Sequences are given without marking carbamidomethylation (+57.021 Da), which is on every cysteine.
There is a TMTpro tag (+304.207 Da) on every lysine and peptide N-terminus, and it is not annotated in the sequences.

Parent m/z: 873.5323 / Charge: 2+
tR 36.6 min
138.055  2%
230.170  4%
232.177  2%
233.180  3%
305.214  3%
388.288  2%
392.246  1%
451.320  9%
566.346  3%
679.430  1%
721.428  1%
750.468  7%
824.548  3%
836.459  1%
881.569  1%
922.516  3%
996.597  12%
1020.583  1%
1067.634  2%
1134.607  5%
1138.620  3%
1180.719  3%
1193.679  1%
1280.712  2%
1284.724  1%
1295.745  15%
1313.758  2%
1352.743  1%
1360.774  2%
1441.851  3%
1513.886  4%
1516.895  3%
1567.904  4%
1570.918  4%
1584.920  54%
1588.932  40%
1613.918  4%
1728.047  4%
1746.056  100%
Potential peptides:
1. SKGDALDK (confident, 99%)
Error: -0.3 ppm
Explained intensity: 52%
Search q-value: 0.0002
Source protein: BAR/IMD domain-containing adapter protein 2 (Baiap2, Q6GMN2)
Position in protein: 129-136
Precursor neutral mass: 1745.050 Da
Order taken from the database: none
Marked peaks:
  451.320 y1
  566.346 y2
  679.430 y3
  750.468 y4
  922.516 y6
  392.246 b1
  824.548 b2
  881.569 b3
  996.597 b4
  1067.634 b5
  1180.719 b6
  1295.745 b7
  1746.056 p
  305.214 intact tag

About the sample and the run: This sample is of Rattus norvegicus origin. The sample: material: hippocampus; time: aged (70 weeks old at start); tmt mix: ethanol gavage and water gavage rats; fraction: 6. The peptides result from digestion with trypsin. The data come from Q Exactive HF.